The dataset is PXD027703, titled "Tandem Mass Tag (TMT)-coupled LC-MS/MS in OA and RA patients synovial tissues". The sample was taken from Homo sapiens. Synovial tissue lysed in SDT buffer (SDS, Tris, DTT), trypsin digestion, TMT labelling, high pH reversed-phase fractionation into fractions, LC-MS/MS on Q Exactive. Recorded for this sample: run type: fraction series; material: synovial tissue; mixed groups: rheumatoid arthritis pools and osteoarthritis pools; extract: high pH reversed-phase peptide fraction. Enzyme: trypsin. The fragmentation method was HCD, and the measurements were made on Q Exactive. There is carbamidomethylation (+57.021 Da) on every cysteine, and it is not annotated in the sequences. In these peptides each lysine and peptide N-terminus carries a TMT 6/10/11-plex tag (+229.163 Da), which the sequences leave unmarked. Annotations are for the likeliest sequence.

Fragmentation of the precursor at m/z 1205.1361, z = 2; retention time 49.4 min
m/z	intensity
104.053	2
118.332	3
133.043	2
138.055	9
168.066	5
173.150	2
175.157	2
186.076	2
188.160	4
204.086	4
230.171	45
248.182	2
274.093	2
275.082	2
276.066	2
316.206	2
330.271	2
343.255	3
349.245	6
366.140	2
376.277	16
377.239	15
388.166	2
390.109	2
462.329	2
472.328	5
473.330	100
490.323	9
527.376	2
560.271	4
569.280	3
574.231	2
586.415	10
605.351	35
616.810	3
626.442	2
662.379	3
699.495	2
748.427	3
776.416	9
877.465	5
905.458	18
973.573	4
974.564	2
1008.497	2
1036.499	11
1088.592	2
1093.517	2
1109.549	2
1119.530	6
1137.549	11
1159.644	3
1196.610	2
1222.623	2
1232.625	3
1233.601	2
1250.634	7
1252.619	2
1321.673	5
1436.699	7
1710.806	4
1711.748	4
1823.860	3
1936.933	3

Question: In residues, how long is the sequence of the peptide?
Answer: Number of residues: 17.

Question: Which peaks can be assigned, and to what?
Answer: 104.053 = M immonium; 133.043 = C(cam) immonium; 230.171 = whole tag; 275.082 = int CN; 276.066 = int DC; 349.245 = a1; 376.277 = y1; 377.239 = b1; 388.166 = int CNL; 390.109 = int DCN; 462.329 = a2; 473.330 = y2; 490.323 = b2; 586.415 = y3; 605.351 = b3; 662.379 = b4; 699.495 = y4; 776.416 = b5; 877.465 = a6; 905.458 = b6; 973.573 = y6; 1008.497 = y16-17^2+; 1036.499 = b7; 1088.592 = y7; 1109.549 = a8; 1119.530 = b8-18; 1137.549 = b8; 1159.644 = y8; 1232.625 = b9-18; 1233.601 = b9-17; 1250.634 = b9; 1321.673 = b10; 1436.699 = b11; 1823.860 = b14; 1936.933 = b15

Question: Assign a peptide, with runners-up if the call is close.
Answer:
1) FLDGNEMTLADCNLLPK: very strong

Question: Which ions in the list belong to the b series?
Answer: b1, b2, b3, b4, b5, b6, b7, b8, b9, b10, b11, b14 and b15.

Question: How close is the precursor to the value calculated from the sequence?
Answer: Theory gives m/z 1205.1316; the error is then +3.8 ppm.

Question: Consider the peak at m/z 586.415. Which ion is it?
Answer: At m/z 586.415: y3, corresponding to the last 3 residues (LPK), charge 1+.

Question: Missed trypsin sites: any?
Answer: None present.